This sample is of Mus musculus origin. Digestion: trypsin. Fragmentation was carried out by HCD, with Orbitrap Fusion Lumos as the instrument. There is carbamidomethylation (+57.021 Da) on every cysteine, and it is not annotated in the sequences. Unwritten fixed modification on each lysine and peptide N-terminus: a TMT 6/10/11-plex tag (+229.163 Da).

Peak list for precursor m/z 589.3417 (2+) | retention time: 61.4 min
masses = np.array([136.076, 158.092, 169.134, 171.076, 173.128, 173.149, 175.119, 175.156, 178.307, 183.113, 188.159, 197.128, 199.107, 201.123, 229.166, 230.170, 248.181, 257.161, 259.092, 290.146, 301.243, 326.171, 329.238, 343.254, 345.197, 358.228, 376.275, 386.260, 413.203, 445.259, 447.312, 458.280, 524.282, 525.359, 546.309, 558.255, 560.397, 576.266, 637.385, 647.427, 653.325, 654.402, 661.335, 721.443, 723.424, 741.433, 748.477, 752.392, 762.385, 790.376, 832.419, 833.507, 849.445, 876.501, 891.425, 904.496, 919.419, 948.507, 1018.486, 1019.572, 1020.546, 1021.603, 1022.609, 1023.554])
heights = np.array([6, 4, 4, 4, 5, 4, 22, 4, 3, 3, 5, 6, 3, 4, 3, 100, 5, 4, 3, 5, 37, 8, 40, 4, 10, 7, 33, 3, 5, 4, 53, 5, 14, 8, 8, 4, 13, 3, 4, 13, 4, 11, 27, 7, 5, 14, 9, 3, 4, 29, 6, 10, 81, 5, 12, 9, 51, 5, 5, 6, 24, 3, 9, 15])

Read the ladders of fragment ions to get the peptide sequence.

Since the precursor at m/z 589.3417 has charge 2+, its neutral mass is 1176.669 Da.

y ladder, read from the C-terminal end, beginning with water plus a proton (19.018):
y1 175.119: +156.101 = R
y? 524.282: +349.163 = a gap that this step does not resolve
y? 653.325: +129.043 = E
y? 752.392: +99.067 = V
y? 849.445: +97.053 = P
Intact peptide (MH+) less the final y ion: 328.23 = V with the terminal +229.16

b ladder, read from the N-terminal end, beginning with a proton (1.007):
b1 329.238: +328.231 = V with the terminal +229.16
b3 525.359: +196.121 = a gap consistent with P + V
b4 654.402: +129.043 = E
b5 741.433: +87.031 = S
b6 904.496: +163.063 = Y
MH+ minus water minus the last b ion: 255.17 = a gap consistent with R + V

b 904.496 plus y 175.119 differs from the neutral mass plus two protons by 99.07 = V

This spectrum was matched to VPVESYVR, which has a computed mass of 1176.671 Da.

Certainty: very high
Annotated peaks:
m/z 175.119: y1
m/z 524.282: y4
m/z 653.325: y5
m/z 752.392: y6
m/z 849.445: y7
m/z 329.238: b1
m/z 525.359: b3
m/z 654.402: b4
m/z 741.433: b5
m/z 904.496: b6
m/z 158.092: y1-NH3
m/z 257.161: y2-NH3
m/z 832.419: y7-NH3
m/z 723.424: b5-H2O
m/z 301.243: a1
m/z 876.501: a6
m/z 326.171: int PVE
m/z 413.203: int PVES
m/z 576.266: int PVESY
m/z 136.076: immonium Y
m/z 230.170: whole tag